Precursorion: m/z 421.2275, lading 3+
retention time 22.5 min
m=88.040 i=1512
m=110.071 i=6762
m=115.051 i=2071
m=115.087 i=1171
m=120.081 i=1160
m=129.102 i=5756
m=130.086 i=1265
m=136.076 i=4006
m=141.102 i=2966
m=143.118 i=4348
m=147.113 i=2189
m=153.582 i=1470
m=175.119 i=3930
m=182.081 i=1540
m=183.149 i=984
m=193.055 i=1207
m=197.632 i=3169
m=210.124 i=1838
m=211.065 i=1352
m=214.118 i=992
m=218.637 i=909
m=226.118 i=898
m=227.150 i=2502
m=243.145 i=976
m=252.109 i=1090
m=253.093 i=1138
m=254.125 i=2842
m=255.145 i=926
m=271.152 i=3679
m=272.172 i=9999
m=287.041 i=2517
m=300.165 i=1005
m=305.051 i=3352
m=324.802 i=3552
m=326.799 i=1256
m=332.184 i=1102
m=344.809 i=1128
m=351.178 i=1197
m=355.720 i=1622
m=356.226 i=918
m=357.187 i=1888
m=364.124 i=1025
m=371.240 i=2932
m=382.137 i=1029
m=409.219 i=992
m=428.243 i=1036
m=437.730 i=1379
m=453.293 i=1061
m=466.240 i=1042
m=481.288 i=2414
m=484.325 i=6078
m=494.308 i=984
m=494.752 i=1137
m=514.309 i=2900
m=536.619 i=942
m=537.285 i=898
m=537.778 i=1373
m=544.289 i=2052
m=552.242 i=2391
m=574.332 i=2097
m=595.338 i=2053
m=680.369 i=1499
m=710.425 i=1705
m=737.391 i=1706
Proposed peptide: GIEHDPVK[GG]PR
Confidence: 90%
Formula: C54H88N18O17 | Error: +2.5 ppm | Backbone bonds with an ion: 4 of 9 | Species: Mus musculus | Residues the ladder does not order: G1-D5, P6-V7
Peaks accounted for: immonium D 88.040, immonium H 110.071, a2 143.118, y1 175.119, y2-17 255.145, y2 272.172, y5^2 355.720, EHD-18 internal 364.124, EHD internal 382.137, y3 514.309, b5 552.242, y5 710.425

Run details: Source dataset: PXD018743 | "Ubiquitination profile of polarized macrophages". In terms of species, the sample is from Mus musculus. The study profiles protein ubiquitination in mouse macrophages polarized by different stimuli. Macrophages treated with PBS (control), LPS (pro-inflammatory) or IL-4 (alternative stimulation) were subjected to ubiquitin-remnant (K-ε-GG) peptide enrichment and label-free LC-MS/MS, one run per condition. Conditions of this sample: material: macrophages; treatment: interleukin-4; extract: K-ε-GG ubiquitin remnant peptide enrichment. Protein cleavage by trypsin. Note that the data were acquired on Q Exactive with HCD fragmentation.